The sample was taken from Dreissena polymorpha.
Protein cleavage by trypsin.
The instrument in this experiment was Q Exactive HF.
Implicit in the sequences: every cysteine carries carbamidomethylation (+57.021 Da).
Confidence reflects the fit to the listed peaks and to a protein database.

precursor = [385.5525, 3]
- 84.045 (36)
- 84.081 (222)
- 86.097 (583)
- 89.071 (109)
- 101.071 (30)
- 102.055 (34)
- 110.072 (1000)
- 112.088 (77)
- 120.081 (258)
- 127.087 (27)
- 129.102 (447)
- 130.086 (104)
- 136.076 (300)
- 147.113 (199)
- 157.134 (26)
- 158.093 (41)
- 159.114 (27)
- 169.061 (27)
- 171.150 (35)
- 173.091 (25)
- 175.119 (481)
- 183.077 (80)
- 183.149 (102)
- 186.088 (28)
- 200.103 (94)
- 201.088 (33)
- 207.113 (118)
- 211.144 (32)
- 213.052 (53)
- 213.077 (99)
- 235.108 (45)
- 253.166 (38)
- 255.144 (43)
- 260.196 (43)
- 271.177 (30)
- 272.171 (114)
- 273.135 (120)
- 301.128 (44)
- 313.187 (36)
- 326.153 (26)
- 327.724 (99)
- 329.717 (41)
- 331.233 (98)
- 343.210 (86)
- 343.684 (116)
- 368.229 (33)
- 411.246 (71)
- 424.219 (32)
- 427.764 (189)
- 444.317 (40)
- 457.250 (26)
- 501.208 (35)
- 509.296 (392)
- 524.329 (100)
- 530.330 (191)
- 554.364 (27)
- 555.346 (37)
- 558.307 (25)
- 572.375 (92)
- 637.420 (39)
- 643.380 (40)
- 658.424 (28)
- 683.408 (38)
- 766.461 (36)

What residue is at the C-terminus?
R (arginine).

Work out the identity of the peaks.
110.072	imm H
86.097	imm L/I
175.119	y1
509.296	y8^2
136.076	imm Y
427.764	y7^2
273.135	a2
207.113	internal-YA-28
272.171	y2
524.329	y4-17
327.724	y5^2
183.077	internal-AE-18
112.088	imm R-17
411.246	y3-17
235.108	internal-YA
301.128	b2
255.144	y2-17
158.093	y1-17
637.420	y5-17
84.045	imm E-18
766.461	y6-17
501.208	b4
102.055	imm E
201.088	internal-AE
173.091	internal-AE-28

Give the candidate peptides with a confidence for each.
HYAELIRPR (secure)